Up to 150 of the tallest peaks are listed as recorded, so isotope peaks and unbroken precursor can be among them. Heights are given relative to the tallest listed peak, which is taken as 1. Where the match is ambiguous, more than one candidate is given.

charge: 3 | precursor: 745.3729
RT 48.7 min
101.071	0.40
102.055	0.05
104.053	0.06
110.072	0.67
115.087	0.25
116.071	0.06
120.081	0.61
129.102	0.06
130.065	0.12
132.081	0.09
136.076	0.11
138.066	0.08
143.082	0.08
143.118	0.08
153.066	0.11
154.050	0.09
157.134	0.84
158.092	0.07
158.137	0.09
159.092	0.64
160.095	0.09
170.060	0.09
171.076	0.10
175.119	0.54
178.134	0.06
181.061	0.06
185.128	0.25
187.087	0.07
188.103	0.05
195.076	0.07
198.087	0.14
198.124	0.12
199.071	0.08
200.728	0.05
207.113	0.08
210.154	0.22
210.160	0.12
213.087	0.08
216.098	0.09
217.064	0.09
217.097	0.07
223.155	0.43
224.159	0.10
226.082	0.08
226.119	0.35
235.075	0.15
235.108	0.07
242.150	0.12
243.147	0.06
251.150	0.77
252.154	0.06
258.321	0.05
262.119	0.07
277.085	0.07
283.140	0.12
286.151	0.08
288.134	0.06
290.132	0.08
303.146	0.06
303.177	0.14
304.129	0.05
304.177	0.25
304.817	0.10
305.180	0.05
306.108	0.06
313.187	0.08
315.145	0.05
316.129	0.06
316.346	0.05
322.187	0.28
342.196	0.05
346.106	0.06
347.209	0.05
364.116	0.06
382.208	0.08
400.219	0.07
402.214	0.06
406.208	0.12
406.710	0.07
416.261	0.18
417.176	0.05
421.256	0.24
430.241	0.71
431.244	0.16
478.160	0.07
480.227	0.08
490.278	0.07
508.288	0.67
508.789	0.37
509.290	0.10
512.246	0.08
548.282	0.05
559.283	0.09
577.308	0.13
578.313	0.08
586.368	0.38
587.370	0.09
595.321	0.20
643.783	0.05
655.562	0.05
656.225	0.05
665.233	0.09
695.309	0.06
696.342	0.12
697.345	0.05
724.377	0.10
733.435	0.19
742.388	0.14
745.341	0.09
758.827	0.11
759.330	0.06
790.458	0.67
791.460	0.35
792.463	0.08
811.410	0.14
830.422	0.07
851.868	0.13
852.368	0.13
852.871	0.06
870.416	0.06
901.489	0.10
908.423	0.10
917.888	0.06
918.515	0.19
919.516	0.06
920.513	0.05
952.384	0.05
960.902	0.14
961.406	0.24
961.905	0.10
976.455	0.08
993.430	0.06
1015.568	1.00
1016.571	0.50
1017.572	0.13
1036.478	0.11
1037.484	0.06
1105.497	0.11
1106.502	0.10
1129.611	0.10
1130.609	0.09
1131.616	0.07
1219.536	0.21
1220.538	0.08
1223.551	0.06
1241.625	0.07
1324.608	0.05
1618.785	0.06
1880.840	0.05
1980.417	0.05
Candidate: HLAVSSFSM[Oxidation]ENPQGFGLLQR - near certain
Modified residues: oxidation on M9
Formula: C98H152N28O30S
Monoisotopic mass: 2233.0950 Da
Precursor error: +0.8 ppm
Taxon: Escherichia coli
Precursor neutral mass: 2233.097 Da
Peak annotations:
- 1015.568: y9+
- 251.150: b2+
- 508.288: b5+
- 790.458: y7+
- 110.072: immonium H
- 120.081: immonium F
- 175.119: y1+
- 1016.571: y9+ isotope
- 223.155: a2+
- 101.071: immonium Q
- 586.368: y5+
- 791.460: y7+ isotope
- 226.119: int(PQ)
- 322.187: b3+
- 304.177: b3-H2O+
- 421.256: b4+
- 1219.536: b11+
- 595.321: b6+
- 733.435: y6+
- 918.515: y8+
- 416.261: y3+
- 235.075: int(SM[Oxidation])
- 303.177: y2+
- 811.410: b8-H2O+
- 742.388: b7+
- 577.308: b6-H2O+
- 1017.572: y9+ 2nd isotope
- 198.124: int(PQ-CO)
- 406.208: b8-H2O++
- 283.140: int(PQG)
- 242.150: int(LQ)
- 1105.497: b10+
- 224.159: a2+ isotope
- 1129.611: y10+
- 1106.502: b10+ isotope
- 509.290: b5+ isotope
- 901.489: y8-NH3+
- 724.377: b7-H2O+
- 587.370: y5+ isotope
- 217.064: int(SM[Oxidation]-H2O)
- 1130.609: y10+ isotope
- 1220.538: b11+ isotope
- 792.463: y7+ 2nd isotope
- 286.151: y2-NH3+
- 578.313: b6-H2O+ isotope
- 976.455: b9+
- 207.113: int(SF-CO)
- 478.160: int(SM[Oxidation]EN)
- 406.710: b8-H2O++ isotope
- 217.097: int(SF-H2O)
- 1131.616: y10+ 2nd isotope
- 1241.625: y11-NH3+
- 277.085: int(M[Oxidation]E)
- 262.119: int(GFG)
- 235.108: int(SF)
- 490.278: b5-H2O+
- 158.092: y1-NH3+
- 252.154: b2+ isotope
- 104.053: immonium M
- 346.106: int(SM[Oxidation]E-H2O)
- 919.516: y8+ isotope
- 364.116: int(SM[Oxidation]E)
- 102.055: immonium E
- 920.513: y8+ 2nd isotope
- 305.180: b3-H2O+ isotope
Looks chimeric with: ALQSMWETWQEM[Oxidation]HEPGTR, charge 3, m/z 745.00; its peaks: b2+ 185.128, b3+ 313.187, b4+ 400.219, y4+ 430.241, y5+ 559.283, y6+ 696.342

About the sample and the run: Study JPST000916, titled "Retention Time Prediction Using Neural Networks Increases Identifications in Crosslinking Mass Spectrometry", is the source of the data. Taxon: Escherichia coli. Sample conditions: strain: K-12 BW25113; material: cell lysate (soluble high molecular weight proteome); treatment: crosslinked with disuccinimidyl suberate; extract: SEC fractions pooled, SCX and hSAX fractionation; fraction: SCX 18, hSAX 10. Protein cleavage by trypsin. These spectra were measured on Q Exactive.